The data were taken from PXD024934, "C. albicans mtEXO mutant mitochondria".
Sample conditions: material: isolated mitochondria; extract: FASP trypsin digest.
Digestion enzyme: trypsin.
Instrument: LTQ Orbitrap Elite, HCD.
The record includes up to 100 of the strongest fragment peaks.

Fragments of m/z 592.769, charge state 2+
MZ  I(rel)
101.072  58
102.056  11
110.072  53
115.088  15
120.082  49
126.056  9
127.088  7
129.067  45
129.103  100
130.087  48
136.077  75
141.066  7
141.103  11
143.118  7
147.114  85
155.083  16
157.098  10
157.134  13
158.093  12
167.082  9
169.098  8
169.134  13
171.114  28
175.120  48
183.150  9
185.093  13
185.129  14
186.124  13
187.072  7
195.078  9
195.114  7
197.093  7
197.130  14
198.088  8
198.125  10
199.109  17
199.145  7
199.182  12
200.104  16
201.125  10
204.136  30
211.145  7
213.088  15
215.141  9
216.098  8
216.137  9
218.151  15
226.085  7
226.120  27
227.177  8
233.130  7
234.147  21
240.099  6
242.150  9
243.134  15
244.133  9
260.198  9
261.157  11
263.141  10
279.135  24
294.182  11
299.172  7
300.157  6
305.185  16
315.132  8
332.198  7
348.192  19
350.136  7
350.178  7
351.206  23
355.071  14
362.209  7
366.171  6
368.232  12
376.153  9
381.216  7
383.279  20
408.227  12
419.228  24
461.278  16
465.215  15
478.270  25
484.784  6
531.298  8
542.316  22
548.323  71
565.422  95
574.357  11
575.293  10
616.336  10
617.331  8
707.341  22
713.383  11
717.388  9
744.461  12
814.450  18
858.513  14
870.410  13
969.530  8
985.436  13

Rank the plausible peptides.
GAADYLEC(+57.02)SAK, 0.99

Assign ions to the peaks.
y1-H2O at 129.10, y1 at 147.11, imm Y at 136.08, a2 at 101.07, y1-NH3 at 130.09, b2 at 129.07, y6 at 707.34, b3 at 200.10, y3 at 305.19, y2 at 218.15, y4 at 465.22, y8 at 985.44, y7 at 870.41, imm E at 102.06, y2-NH3 at 201.13, b4 at 315.13, internal ADY at 350.14